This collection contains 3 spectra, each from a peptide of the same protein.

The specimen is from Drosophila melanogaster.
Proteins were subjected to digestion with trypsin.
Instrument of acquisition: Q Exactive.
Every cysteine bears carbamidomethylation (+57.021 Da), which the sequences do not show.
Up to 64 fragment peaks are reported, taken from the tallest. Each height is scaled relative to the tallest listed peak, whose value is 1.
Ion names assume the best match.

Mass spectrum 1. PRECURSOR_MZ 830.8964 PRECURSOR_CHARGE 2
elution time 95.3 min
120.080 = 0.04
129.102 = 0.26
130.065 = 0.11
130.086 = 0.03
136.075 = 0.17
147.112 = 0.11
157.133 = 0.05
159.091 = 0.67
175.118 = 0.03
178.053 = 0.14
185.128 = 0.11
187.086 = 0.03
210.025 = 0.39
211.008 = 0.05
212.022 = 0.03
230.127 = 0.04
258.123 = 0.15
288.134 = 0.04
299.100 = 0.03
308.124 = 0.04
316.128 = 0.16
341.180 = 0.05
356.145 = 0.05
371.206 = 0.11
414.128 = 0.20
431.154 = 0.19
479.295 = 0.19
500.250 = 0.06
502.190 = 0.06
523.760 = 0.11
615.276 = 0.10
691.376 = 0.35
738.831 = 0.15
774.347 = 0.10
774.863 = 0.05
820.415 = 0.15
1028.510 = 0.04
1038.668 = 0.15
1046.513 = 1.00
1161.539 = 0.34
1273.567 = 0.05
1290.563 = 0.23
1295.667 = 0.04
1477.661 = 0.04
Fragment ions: 147.112 is y(1), 479.295 is y(4), 691.376 is y(6), 820.415 is y(7), 1046.513 is y(9), 523.760 is y(9)^2, 1161.539 is y(10), 1290.563 is y(11), 738.831 is y(12)^2, 774.347 is y(13)^2, 185.128 is b(2), 371.206 is b(3), 500.250 is b(4), 615.276 is b(5), 129.102 is y(1)-H2O, 130.086 is y(1)-NH3, 1028.510 is y(9)-H2O, 1273.567 is y(11)-NH3, 157.133 is a(2), 230.127 is int. AW-CO, 258.123 is int. AW, 288.134 is int. WE-CO, 316.128 is int. WE, 341.180 is int. PDK, 356.145 is int. PEE, 431.154 is int. WED, 502.190 is int. AWED, 120.080 is imm F, 159.091 is imm W
Peptide call: IAWEDPEEPDKGFK
ID confidence: 99%

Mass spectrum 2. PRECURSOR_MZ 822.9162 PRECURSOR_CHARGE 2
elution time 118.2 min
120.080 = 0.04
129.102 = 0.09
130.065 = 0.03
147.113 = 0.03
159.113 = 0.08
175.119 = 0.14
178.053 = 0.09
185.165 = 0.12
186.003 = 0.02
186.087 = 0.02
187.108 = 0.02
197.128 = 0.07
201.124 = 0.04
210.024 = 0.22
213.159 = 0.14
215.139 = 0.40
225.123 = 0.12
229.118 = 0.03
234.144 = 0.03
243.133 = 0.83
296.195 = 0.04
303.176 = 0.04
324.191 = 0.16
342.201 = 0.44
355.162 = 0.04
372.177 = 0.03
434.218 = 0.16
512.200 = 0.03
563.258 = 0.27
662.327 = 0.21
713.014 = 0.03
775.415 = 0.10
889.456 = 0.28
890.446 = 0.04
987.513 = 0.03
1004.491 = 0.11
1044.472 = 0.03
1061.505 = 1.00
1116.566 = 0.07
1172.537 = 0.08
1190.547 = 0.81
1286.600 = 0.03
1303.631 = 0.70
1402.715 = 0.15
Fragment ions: 175.119 is y(1), 303.176 is y(2), 434.218 is y(3), 563.258 is y(4), 662.327 is y(5), 775.415 is y(6), 889.456 is y(7), 1004.491 is y(8), 1061.505 is y(9), 1190.547 is y(10), 1303.631 is y(11), 1402.715 is y(12), 243.133 is b(2), 342.201 is b(3), 1044.472 is y(9)-NH3, 1172.537 is y(10)-H2O, 1286.600 is y(11)-NH3, 225.123 is b(2)-H2O, 324.191 is b(3)-H2O, 215.139 is a(2), 185.165 is int. LV-CO, 201.124 is int. VE-CO, 213.159 is int. LV, 229.118 is int. VE
Peptide call: ELVLEGDNLVEMQR
ID confidence: 99%

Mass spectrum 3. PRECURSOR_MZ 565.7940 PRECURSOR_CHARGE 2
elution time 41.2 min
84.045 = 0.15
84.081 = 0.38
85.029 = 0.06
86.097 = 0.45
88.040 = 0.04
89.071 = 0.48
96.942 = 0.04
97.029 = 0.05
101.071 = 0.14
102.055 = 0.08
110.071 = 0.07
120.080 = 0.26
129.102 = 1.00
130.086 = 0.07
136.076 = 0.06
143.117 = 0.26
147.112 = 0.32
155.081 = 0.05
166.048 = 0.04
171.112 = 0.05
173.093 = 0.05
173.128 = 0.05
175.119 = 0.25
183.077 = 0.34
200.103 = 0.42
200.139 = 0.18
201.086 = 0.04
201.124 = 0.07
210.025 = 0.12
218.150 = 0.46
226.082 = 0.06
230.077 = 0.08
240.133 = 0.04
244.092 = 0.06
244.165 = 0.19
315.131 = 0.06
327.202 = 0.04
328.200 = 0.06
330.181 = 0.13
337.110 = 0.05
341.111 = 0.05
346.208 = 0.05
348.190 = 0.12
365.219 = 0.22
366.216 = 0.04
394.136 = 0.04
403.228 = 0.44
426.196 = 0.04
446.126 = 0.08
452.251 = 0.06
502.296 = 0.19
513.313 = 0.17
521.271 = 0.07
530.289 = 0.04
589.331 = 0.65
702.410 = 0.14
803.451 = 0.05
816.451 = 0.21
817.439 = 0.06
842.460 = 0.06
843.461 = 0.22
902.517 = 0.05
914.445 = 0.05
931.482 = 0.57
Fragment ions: 147.112 is y(1), 218.150 is y(2), 346.208 is y(3), 403.228 is y(4), 502.296 is y(5), 589.331 is y(6), 702.410 is y(7), 816.451 is y(8), 931.482 is y(9), 200.103 is b(2), 315.131 is b(3), 129.102 is y(1)-H2O, 130.086 is y(1)-NH3, 200.139 is y(2)-H2O, 201.124 is y(2)-NH3, 328.200 is y(3)-H2O, 914.445 is y(9)-NH3, 521.271 is y(10)-H2O^2, 183.077 is b(2)-NH3, 230.077 is int. DN, 244.092 is int. QD, 84.045 is imm Q-NH3, 84.081 is imm K-NH3, 86.097 is imm L/I, 88.040 is imm D, 101.071 is imm Q
Peptide call: AQDNLSVGQAK
ID confidence: 99%

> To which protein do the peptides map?
Acetyl-CoA carboxylase, isoform A (Acc, A1Z784).